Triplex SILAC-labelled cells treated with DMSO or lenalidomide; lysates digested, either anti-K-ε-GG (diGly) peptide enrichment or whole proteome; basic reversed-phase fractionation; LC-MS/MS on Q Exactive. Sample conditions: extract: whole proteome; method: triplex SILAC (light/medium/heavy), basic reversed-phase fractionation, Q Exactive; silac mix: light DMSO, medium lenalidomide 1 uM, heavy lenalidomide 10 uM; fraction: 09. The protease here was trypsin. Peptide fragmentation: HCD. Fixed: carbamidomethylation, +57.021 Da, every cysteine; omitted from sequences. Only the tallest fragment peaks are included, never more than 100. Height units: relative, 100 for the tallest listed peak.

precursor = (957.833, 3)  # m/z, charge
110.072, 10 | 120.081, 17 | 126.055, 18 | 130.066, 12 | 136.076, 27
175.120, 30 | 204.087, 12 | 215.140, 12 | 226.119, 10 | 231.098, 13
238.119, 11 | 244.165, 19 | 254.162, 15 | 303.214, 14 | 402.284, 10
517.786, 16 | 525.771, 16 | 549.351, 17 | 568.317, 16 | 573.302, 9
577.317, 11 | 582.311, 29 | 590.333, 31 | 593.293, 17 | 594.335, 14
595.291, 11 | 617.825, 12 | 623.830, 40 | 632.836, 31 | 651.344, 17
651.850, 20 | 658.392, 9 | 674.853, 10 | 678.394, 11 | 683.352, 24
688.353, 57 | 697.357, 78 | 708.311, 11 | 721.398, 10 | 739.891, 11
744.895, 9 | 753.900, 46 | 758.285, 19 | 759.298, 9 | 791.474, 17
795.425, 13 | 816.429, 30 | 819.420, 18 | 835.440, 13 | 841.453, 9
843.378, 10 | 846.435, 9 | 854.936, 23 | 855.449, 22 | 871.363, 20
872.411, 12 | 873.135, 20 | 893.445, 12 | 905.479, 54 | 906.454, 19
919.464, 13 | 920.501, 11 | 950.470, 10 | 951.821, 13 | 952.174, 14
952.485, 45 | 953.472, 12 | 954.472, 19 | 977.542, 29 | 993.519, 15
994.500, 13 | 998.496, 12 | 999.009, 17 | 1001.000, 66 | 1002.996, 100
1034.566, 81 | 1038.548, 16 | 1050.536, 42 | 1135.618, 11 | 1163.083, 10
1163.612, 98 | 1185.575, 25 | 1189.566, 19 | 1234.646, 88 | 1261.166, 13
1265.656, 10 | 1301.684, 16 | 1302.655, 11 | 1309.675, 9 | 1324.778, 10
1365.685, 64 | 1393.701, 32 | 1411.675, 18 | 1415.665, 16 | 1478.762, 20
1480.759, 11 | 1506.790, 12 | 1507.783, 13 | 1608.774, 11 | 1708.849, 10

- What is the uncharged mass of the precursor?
  2870.477 Da, obtained as 3 × (m/z − 1.00728).

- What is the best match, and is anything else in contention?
  RPPPSSVNTGGITEIMAEGGELEFVKR
Probability: 98%

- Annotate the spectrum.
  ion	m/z
immonium F	120.08
y1	175.12
internal IT	215.14
internal TE	231.10
b2	254.16
y2	303.21
y3	402.28
y9(2+)	517.79
b11(2+)	525.77
y4	549.35
b12-H2O(2+)	573.30
b12(2+)	582.31
y11(2+)	617.83
b13-H2O(2+)	623.83
b13(2+)	632.84
y5	678.39
y12(2+)	683.35
b14-H2O(2+)	688.35
b14(2+)	697.36
b7	721.40
y13(2+)	739.89
b15-H2O(2+)	744.90
b15(2+)	753.90
y6	791.47
b16(2+)	819.42
b8	835.44
b17-NH3(2+)	846.44
b17(2+)	854.94
b18(2+)	919.46
precursor-H2O(3+)	951.82
y8	977.54
b10	993.52
y9	1034.57
b11	1050.54
a12	1135.62
b12	1163.61
y11	1234.65
y25(2+)	1309.68
y12	1365.69
b14	1393.70
y13	1478.76
b15	1506.79
b15 13C	1507.78
b17	1708.85

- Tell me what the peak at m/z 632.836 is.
  The ion b13(2+) accounts for m/z 632.836: the first 13 residues (RPPPSSVNTGGIT), charge 2+.

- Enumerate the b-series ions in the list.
  b2, b7, b8, b10, b11, b12, b13, b14, b15, b16, b17 and b18.

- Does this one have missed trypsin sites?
  1 missed: after K26.